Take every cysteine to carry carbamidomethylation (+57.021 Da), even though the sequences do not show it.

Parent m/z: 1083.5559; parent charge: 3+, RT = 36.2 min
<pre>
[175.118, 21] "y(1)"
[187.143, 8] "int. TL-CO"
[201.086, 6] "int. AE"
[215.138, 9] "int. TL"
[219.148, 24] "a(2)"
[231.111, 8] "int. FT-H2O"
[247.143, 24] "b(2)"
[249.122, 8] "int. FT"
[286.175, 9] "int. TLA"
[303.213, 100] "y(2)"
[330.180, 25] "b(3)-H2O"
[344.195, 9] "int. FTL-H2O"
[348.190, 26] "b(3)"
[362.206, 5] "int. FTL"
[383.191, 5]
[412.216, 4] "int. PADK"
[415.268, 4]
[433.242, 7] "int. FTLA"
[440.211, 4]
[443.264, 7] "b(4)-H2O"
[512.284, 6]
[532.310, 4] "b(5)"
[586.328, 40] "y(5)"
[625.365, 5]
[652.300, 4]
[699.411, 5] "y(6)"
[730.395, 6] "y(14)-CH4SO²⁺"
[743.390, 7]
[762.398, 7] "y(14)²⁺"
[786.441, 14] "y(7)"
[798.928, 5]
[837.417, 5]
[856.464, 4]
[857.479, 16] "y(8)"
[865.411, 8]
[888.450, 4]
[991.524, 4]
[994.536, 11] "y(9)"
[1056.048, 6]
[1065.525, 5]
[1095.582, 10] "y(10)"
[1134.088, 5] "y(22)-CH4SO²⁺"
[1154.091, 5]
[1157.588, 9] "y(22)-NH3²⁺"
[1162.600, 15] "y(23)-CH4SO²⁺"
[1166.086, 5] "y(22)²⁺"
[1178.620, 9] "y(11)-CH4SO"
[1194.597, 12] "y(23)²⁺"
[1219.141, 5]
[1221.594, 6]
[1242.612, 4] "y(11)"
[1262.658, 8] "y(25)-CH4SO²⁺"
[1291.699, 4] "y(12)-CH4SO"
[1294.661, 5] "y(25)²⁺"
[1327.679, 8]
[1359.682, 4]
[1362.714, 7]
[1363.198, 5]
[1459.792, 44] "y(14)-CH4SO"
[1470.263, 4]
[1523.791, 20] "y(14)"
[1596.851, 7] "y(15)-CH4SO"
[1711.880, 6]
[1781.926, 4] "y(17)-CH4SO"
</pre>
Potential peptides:
- VFTLAESLGGVESLANHPALM[+15.9949]THASIPADKR (firm)
Precursor mass error: -6.2 ppm
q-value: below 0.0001
Protein match: Cystathionine gamma-lyase (Fjoh_0710, A5FM18)
Protein positions: 319-349
Protein's organism: Flavobacterium johnsoniae
Neutral mass: 3247.646 Da
Residues the ladder does not order: V1-F2, L4-A5, S7-L8, G10-H17, P18-L20, P27-D29

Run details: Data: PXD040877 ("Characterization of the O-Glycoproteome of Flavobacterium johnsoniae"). The sample was obtained from Flavobacterium johnsoniae UW101. The sample: strain: UW101; material: soluble fraction; extract: SDS-PAGE gel bands, trypsin digest. enzyme=trypsin. Instrument used: Orbitrap Fusion Lumos.